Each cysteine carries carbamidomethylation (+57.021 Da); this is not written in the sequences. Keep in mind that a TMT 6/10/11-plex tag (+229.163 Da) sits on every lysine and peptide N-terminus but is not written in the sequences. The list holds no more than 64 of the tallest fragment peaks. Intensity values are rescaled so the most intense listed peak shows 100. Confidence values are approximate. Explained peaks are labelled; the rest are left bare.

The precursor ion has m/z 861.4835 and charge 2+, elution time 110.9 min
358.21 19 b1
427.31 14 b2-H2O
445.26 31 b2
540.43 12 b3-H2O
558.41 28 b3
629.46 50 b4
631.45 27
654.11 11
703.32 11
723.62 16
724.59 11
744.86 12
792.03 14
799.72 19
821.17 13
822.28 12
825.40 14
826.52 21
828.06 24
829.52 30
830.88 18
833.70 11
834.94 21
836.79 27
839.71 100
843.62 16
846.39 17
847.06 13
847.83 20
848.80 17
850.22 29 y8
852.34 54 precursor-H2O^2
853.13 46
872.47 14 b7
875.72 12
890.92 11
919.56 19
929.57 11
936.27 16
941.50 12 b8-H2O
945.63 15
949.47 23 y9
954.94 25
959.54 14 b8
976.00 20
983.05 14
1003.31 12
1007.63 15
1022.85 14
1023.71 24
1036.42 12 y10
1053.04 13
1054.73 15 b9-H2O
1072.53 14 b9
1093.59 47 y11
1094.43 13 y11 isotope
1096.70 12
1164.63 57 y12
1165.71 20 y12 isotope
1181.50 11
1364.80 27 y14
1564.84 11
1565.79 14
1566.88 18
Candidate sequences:
1. QSIAGSVSITSLSSR: 99%
PTMs: only the fixed ones
Chemical formula: C69[13C]4H129N20[15N]O26
Taxon: Homo sapiens
Measured neutral mass: 1720.952 Da
Stretches of unproven order: T10-R15

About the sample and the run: Species of origin: Homo sapiens. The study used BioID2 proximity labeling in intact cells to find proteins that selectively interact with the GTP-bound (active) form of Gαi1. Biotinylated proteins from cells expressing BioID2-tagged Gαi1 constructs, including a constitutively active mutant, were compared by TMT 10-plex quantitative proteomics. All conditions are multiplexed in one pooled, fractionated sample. For digestion, trypsin was used. The spectra come from Orbitrap Fusion, and fragmentation was by CID. MS2 resolution: low (0.5 m/z tolerance).